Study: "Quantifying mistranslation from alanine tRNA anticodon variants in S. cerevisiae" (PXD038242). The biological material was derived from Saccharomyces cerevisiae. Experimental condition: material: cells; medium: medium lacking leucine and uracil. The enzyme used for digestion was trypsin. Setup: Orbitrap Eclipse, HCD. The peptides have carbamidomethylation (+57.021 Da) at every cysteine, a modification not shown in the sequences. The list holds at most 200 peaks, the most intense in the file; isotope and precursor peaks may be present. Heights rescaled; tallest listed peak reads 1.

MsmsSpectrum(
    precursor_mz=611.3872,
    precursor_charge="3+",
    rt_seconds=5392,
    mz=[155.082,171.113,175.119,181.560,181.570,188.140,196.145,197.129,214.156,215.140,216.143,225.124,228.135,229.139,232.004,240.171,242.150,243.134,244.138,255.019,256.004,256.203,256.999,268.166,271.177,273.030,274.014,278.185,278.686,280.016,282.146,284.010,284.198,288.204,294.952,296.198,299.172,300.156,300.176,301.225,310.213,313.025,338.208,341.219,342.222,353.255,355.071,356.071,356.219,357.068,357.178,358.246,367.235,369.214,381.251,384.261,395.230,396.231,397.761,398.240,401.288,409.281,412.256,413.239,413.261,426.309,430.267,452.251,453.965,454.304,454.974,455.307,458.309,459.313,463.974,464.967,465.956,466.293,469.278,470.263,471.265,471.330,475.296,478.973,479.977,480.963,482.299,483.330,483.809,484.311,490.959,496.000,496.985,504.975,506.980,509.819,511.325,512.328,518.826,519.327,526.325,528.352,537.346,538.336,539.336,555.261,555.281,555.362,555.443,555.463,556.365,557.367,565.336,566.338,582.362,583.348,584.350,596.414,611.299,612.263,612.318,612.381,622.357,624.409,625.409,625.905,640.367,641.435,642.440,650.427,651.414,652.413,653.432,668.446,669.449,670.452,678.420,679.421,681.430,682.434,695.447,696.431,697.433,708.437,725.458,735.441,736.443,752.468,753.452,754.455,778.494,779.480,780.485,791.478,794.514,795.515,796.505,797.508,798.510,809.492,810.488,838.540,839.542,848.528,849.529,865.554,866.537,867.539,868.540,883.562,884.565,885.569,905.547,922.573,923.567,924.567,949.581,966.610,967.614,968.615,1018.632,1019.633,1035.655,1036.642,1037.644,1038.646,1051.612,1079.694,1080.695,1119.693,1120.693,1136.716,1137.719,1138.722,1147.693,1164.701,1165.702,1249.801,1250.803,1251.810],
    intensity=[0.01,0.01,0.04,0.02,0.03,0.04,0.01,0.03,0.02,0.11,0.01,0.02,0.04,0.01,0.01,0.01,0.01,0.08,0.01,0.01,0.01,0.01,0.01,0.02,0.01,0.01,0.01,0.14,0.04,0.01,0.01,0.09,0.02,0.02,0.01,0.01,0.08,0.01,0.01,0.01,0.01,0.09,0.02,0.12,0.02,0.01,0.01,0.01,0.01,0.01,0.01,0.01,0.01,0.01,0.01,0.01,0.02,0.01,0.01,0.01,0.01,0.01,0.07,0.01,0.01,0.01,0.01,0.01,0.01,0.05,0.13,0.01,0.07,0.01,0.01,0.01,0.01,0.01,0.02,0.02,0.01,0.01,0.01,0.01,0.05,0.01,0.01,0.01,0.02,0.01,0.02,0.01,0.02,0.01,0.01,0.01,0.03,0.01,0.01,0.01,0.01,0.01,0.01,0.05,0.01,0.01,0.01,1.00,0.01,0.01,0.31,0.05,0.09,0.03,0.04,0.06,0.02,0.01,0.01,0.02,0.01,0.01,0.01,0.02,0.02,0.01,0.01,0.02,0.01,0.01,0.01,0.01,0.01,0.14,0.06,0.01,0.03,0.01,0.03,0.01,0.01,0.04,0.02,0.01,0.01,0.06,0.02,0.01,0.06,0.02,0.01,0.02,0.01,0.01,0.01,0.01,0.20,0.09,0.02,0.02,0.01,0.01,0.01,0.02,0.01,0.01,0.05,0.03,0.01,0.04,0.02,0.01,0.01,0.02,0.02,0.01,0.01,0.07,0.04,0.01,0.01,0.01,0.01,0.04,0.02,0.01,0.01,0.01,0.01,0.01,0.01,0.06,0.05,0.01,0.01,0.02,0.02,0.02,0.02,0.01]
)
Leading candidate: ELIGK(ac)LGLK(ac)QIPGIIR, probability 0.90
Modified residues: acetylation on K5 and acetylation on K9; Bonds covered: 14 of 15; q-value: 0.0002; From protein: Nascent polypeptide-associated complex subunit alpha (EGD2, P38879); Residues: 22-37; Taxon: Saccharomyces cerevisiae
Interpreted peaks:
int. PG 155.08
int. IG 171.11
y(1) 175.12
int. QI-28 214.16
a(2) 215.14
a(2) isotope 216.14
b(2)-18 225.12
int. GK(ac) 228.14
int. GK(ac) isotope 229.14
int. QI 242.15
b(2) 243.13
b(2) isotope 244.14
int. K(ac)L-28 256.20
int. IPG 268.17
y(2)-17 271.18
y(5)^2+ 278.19
y(5)^2+ isotope 278.69
int. K(ac)L 284.20
y(2) 288.20
int. K(ac)Q 299.17
int. K(ac)Q isotope 300.18
b(3)-18 338.21
int. IGK(ac) 341.22
int. IGK(ac) isotope 342.22
b(3) 356.22
int. IPGI 381.25
y(3)-17 384.26
b(4)-18 395.23
b(4)-18 isotope 396.23
int. GK(ac)LG 398.24
y(3) 401.29
int. LK(ac)Q 412.26
b(4) 413.24
int. LK(ac)Q isotope 413.26
int. LIGK(ac) 454.30
int. LIGK(ac) isotope 455.31
y(4) 458.31
y(4) isotope 459.31
int. GLK(ac)Q 469.28
y(8)-17^2+ 475.30
y(8)^2+ 483.81
y(8)^2+ isotope 484.31
b(9)-18^2+ 509.82
b(9)^2+ 518.83
b(9)^2+ isotope 519.33
y(5)-17 538.34
y(5)-17 isotope 539.34
y(5) 555.36
y(5) isotope 556.37
y(5) 2nd isotope 557.37
b(5)-18 565.34
b(5)-18 isotope 566.34
b(5) 583.35
b(5) isotope 584.35
y(6)-17 651.41
y(6)-17 isotope 652.41
y(6) 668.45
y(6) isotope 669.45
y(6) 2nd isotope 670.45
b(6)-18 678.42
b(6)-18 isotope 679.42
b(6) 696.43
b(6) isotope 697.43
a(7) 725.46
b(7)-18 735.44
b(7)-18 isotope 736.44
b(7) 753.45
b(7) isotope 754.46
y(7)-17 779.48
y(7)-17 isotope 780.49
y(7) 796.51
y(7) isotope 797.51
y(7) 2nd isotope 798.51
a(8) 838.54
a(8) isotope 839.54
b(8)-18 848.53
b(8)-18 isotope 849.53
b(8) 866.54
b(8) isotope 867.54
b(8) 2nd isotope 868.54
y(8)-17 949.58
y(8) 966.61
y(8) isotope 967.61
y(8) 2nd isotope 968.62
b(9)-18 1018.63
b(9)-18 isotope 1019.63
b(9) 1036.64
b(9) isotope 1037.64
b(9) 2nd isotope 1038.65
y(9) 1079.69
y(9) isotope 1080.70
y(10)-17 1119.69
y(10)-17 isotope 1120.69
y(10) 1136.72
y(10) isotope 1137.72
y(10) 2nd isotope 1138.72
b(10) 1164.70
b(10) isotope 1165.70
y(11) 1249.80
y(11) isotope 1250.80
y(11) 2nd isotope 1251.81